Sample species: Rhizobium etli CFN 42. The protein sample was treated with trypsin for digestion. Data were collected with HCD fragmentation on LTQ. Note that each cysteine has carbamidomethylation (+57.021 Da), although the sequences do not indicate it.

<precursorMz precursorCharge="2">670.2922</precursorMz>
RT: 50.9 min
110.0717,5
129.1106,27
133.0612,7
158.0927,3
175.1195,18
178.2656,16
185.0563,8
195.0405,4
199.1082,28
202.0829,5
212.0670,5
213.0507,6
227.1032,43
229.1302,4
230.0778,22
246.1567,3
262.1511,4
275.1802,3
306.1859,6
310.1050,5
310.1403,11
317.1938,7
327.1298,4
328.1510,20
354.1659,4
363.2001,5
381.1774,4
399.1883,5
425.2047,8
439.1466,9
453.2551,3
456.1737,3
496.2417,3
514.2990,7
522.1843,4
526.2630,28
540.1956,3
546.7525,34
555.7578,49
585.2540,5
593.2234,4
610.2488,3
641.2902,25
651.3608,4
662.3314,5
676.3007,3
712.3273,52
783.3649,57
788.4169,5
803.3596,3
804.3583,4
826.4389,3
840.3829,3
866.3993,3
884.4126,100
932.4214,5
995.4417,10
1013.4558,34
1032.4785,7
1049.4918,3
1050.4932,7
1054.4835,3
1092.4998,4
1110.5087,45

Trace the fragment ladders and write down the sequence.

A neutral mass of 1338.570 Da follows from the precursor at m/z 670.2922 with charge 2+.

y series, read from the C-terminus, beginning at water plus a proton (19.018):
y1 175.1195: +156.1017 = R
y2 262.1511: +87.0316 = S
y3 363.2001: +101.0490 = T
y4 526.2630: +163.0629 = Y
y5 641.2902: +115.0272 = D
y6 712.3273: +71.0371 = A
y7 783.3649: +71.0376 = A
y8 884.4126: +101.0477 = T
y9 1013.4558: +129.0432 = E
y10 1110.5087: +97.0529 = P
Delta (MH+ - last y): 229.07 = possibly D + N (order not shown)

Take a proton (1.007) as the start and read the b series from the N-terminus:
b2 230.0778: +229.0705 = possibly D + N (order not shown)
b3 327.1298: +97.0520 = P
b4 456.1737: +129.0439 = E

These steps get as far as [gap 229.0705]PETAADYTSR, leaving the gaps open.

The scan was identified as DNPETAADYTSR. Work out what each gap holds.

DN weighs 229.070, for the gap of 229.0705.
Peptide mass: 1338.569 Da (calculated).

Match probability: 0.99
Fragment matches: 884.4126 [y(8)] | 783.3649 [y(7)] | 712.3273 [y(6)] | 555.7578 [y(10)²⁺] | 1110.5087 [y(10)] | 227.1032 [int PE] | 546.7525 [y(10)-H2O²⁺] | 1013.4558 [y(9)] | 199.1082 [int PE-CO] | 526.2630 [y(4)] | 641.2902 [y(5)] | 230.0778 [b(2)] | 328.1510 [int PET] | 175.1195 [y(1)] | 310.1403 [int PET-H2O] | 995.4417 [y(9)-H2O] | 439.1466 [b(4)-NH3] | 213.0507 [b(2)-NH3] | 202.0829 [a(2)] | 212.0670 [b(2)-H2O] | 310.1050 [b(3)-NH3] | 363.2001 [y(3)] | 399.1883 [int PETA] | 585.2540 [int PETAAD] | 262.1511 [y(2)] | 327.1298 [b(3)] | 1092.4998 [y(10)-H2O] | 610.2488 [b(6)-H2O] | 456.1737 [b(4)] | 540.1956 [b(5)-NH3] | 866.3993 [y(8)-H2O] | 158.0927 [y(1)-NH3]